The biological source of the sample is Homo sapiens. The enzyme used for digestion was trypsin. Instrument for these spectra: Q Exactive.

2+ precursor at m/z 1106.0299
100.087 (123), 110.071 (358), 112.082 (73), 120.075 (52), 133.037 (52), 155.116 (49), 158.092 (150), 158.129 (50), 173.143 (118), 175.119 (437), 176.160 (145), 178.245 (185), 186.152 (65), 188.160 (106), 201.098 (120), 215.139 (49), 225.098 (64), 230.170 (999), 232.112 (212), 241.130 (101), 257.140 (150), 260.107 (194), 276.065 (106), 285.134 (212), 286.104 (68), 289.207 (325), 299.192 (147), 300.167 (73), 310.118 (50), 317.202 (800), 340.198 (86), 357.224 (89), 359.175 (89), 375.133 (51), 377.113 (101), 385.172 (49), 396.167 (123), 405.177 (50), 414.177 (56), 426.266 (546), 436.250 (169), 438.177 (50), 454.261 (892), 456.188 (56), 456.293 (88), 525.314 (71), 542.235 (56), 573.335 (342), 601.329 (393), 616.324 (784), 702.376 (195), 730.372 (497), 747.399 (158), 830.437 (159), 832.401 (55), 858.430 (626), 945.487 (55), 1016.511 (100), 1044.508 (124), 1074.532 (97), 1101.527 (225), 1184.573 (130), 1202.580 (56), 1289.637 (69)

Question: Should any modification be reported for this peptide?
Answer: Yes, specifically a TMT 6/10/11-plex tag on the N-terminus, carbamidomethylation on C12 and oxidation on M15.

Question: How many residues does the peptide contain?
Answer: 16 amino acid residues.

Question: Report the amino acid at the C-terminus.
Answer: It is arginine (R).

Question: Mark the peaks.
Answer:
* 110.071 = imm(H)
* 158.092 = y(1)-NH3
* 175.119 = y(1)
* 215.139 = internal TL
* 230.170 = tag ion
* 232.112 = internal C(+57.02)V-CO
* 257.140 = internal HF-CO
* 260.107 = internal C(+57.02)V
* 276.065 = internal DC(+57.02)
* 285.134 = internal HF
* 289.207 = a(1)
* 317.202 = b(1)
* 357.224 = y(3)-CH4SO
* 359.175 = internal C(+57.02)VV
* 375.133 = internal DC(+57.02)V
* 377.113 = internal TDC(+57.02)
* 396.167 = internal HFE-H2O
* 405.177 = internal FEQ
* 414.177 = internal HFE
* 426.266 = a(2)
* 436.250 = b(2)-H2O
* 454.261 = b(2)
* 456.293 = y(4)-CH4SO
* 542.235 = internal HFEQ
* 573.335 = a(3)
* 601.329 = b(3)
* 616.324 = y(5)-CH4SO
* 702.376 = a(4)
* 730.372 = b(4)
* 830.437 = a(5)
* 832.401 = y(7)-CH4SO
* 858.430 = b(5)
* 945.487 = y(8)-CH4SO
* 1016.511 = a(6)
* 1044.508 = b(6)
* 1101.527 = b(7)
* 1184.573 = b(8)-H2O
* 1202.580 = b(8)
* 1289.637 = y(11)-CH4SO

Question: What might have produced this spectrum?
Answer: (+229.16)-SHFEQWGTLTDC(+57.02)VVM(+15.99)R 0.99